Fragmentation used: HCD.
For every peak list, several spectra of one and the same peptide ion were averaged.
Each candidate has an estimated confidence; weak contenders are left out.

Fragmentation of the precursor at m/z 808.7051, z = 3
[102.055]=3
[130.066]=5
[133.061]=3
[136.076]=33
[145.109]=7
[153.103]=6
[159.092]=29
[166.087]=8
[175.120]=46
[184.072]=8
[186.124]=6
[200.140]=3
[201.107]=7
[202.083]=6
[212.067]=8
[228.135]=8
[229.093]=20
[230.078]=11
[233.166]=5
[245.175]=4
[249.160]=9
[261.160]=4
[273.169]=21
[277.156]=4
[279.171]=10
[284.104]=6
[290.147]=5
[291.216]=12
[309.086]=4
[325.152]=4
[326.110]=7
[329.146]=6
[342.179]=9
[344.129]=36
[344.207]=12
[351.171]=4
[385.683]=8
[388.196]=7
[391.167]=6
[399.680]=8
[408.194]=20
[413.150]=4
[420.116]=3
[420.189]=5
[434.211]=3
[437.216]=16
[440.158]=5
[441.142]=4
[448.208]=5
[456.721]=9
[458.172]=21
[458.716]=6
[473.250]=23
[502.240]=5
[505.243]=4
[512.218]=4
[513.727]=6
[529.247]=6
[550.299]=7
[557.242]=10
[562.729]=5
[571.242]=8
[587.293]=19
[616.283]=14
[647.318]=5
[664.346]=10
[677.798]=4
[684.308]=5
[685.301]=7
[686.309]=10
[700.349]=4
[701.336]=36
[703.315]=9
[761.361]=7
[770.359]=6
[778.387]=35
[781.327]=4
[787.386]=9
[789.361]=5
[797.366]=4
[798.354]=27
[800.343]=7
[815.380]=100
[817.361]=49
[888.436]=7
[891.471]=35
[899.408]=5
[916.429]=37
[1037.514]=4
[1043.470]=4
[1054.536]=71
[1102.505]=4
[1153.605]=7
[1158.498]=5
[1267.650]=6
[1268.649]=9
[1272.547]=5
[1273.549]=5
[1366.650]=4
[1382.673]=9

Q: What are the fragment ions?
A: 175.120 [y1+], 290.147 [y2+], 437.216 [y3+], 550.299 [y4+], 664.346 [y5+], 778.387 [y6+], 891.471 [y7+], 1054.536 [y8+], 1153.605 [y9+], 1267.650 [y10+], 1382.673 [y11+], 684.308 [b5+], 798.354 [b6+], 420.189 [y3-NH3+], 647.318 [y5-NH3+], 761.361 [y6-NH3+], 1037.514 [y8-NH3+], 781.327 [b6-NH3+], 770.359 [a6+], 787.386 [p-CH4SO+++], 329.146 [internal-DNV], 342.179 [internal-INN], 505.243 [internal-YINN], 102.055 [Imm-E], 136.076 [Imm-Y], 145.109 [cleaved tag], 1268.649 [y10+ 13C]

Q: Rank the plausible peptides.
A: (itraq4)-Q(pyro)AENNNPM(ox)DNVYINNIFDR
Confidence: almost certain

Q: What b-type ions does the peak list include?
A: b5 and b6.

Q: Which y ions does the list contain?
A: y1, y2, y3, y4, y5, y6, y7, y8, y9, y10 and y11.

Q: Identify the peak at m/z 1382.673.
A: m/z 1382.673 is assigned as y11+, that is, the last 11 residues (DNVYINNIFDR), charge 1+.